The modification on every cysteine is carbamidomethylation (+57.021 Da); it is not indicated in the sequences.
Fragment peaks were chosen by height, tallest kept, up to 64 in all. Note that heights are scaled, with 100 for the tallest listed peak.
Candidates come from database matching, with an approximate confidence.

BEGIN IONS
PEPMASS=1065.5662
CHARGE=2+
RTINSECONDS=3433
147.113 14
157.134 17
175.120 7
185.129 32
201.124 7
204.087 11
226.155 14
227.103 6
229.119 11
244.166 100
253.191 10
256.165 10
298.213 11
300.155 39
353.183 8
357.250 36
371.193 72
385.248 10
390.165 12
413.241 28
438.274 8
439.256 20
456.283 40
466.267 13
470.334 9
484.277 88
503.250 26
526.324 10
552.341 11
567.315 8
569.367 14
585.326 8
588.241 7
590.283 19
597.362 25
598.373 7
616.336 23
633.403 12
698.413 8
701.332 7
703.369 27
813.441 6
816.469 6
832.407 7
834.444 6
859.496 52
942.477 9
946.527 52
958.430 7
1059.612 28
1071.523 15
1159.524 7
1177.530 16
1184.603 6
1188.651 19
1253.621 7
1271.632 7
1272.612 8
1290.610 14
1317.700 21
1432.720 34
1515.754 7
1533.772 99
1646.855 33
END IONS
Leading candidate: ALADLITDEELSPEYIIPK [99%]
Precursor error: +1.6 ppm | Intensity explained: 81% | Cleavages seen: 16 of 18 | Observed mass: 2129.118 Da
Assignments: 244.166 y2 | 1533.772 y13 | 484.277 b5 | 371.193 b4 | 946.527 y8 | 859.496 y7 | 456.283 a5 | 300.155 int. LAD | 357.250 y3 | 1432.720 y12 | 1646.855 y14 | 185.129 b2 | 413.241 int. LADL | 1059.612 y9 | 503.250 int. PEYI | 597.362 b6 | 616.336 int. PEYII | 1317.700 y11 | 1188.651 y10 | 157.134 a2 | 1071.523 b10 | 147.113 y1 | 569.367 a6 | 226.155 y2-H2O | 466.267 b5-H2O | 633.403 y5 | 390.165 int. PEY | 229.119 int. DL | 256.165 b3 | 470.334 y4 | 942.477 b9 | 698.413 b7 | 353.183 b4-H2O | 1515.754 y13-H2O | 201.124 int. LS | 1253.621 b12-H2O | 1271.632 b12 | 227.103 int. PE | 1184.603 b11 | 813.441 b8

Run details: Protease used: trypsin.